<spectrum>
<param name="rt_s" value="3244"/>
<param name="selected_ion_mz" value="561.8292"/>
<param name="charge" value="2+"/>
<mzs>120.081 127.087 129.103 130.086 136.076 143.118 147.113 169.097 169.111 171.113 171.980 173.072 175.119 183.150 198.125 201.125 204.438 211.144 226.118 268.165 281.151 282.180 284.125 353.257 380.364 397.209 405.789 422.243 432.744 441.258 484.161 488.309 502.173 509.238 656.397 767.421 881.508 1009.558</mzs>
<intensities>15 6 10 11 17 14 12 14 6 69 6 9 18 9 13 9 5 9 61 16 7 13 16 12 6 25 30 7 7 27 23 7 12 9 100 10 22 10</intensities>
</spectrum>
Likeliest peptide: IGAPQPADIIK [confident]
Molecular formula: C51H87N13O15 | Calculated mass: 1121.6445 Da | Precursor error: -0.5 ppm | Bond coverage: 6 of 10 | Protein match: RNA helicase (PTSG_07169, F2UE95) | Protein positions: 490-500 | Protein's organism: Salpingoeca rosetta | Measured neutral mass: 1121.644 Da | Residues whose order the peaks leave open: P4-Q5, P6-A7, D8-I10
Peak identities: 147.113 y1; 488.309 y4; 656.397 y6; 881.508 y8; 441.258 y8++; 1009.558 y10; 171.113 b2; 129.103 y1-H2O; 130.086 y1-NH3; 767.421 y7-NH3; 432.744 y8-NH3++; 143.118 a2; 169.097 internal AP; 198.125 internal PQ-CO; 226.118 internal PQ; 284.125 internal PAD; 397.209 internal PADI; 509.238 internal PQPAD

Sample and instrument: Digested with trypsin.